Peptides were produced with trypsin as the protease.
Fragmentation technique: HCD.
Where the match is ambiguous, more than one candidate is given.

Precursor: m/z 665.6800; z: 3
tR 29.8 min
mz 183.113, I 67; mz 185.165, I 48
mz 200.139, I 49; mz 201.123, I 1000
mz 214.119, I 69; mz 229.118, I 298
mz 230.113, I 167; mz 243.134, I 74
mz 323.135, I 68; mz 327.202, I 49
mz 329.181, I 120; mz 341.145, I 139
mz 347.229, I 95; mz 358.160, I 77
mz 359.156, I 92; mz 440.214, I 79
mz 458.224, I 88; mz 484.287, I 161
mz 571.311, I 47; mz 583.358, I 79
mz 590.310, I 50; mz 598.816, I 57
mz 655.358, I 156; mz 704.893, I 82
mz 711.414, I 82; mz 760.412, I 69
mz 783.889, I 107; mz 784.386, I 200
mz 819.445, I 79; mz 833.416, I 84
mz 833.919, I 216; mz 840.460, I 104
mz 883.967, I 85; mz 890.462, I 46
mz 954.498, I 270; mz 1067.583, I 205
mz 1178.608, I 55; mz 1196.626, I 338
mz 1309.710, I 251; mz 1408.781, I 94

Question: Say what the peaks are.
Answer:
a2	201.12
b2	229.12
TQ internal	230.11
LE internal	243.13
TQV internal	329.18
ETQ-H2O internal	341.15
y3	347.23
b3	358.16
ETQ internal	359.16
ETQV internal	458.22
y4	484.29
y5	583.36
y10++	598.82
y11++	655.36
y12++	704.89
y6	711.41
y13-NH3++	760.41
y14++	819.45
y7	840.46
y15++	883.97
y8	954.50
y9	1067.58
y10-H2O	1178.61
y10	1196.63
y11	1309.71
y12	1408.78

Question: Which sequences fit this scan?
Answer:
  DLETQVIQ(deam)LNEQVHSLK 0.90

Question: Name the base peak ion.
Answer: The ion observed at m/z 201.123 is a2. It represents the first 2 residues (DL), charge 1+, minus CO.

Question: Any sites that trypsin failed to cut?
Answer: The peptide contains none.